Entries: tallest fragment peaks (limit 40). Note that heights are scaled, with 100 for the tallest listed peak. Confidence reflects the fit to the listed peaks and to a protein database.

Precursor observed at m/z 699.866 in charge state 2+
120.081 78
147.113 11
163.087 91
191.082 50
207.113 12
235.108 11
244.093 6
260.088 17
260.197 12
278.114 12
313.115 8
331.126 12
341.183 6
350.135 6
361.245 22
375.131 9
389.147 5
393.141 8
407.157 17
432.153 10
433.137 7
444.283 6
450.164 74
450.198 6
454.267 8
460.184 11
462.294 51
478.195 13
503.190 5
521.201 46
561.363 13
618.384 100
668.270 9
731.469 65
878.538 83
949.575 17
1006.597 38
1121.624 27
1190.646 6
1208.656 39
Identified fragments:
120.081	imm(F)
147.113	y1
163.087	a1
191.082	b1
244.093	int. DGA
260.088	int. SDG
260.197	y2
278.114	b2
331.126	int. SDGA
361.245	y3
375.131	b3-H2O
393.141	b3
432.153	b4-H2O
444.283	y4-H2O
450.164	b4
462.294	y4
503.190	b5-H2O
521.201	b5
561.363	y5
618.384	y6
668.270	b6
731.469	y7
878.538	y8
949.575	y9
1006.597	y10
1121.624	y11
1190.646	y12-H2O
1208.656	y12
Suggested sequence: [+43.0058]-FSDGAFLGVTTLK
Reliability: good
Runners-up: none in contention
Matched intensity: 89%; Backbone bonds with an ion: 12 of 12; Source protein: Chondroadherin (CHAD, O15335); Position in protein: 259-271; Species: Homo sapiens; Precursor neutral mass: 1397.717 Da; Residues the ladder does not order: none

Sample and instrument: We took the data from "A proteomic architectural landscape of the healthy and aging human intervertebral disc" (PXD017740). organism=Homo sapiens. Sample conditions: material: intervertebral disc; extract: 4M guanidine hydrochloride extract, tryptic peptides; fraction: high pH reversed-phase fraction 2. The digest was prepared with trypsin. The spectra come from Orbitrap Fusion Lumos, and fragmentation was by HCD.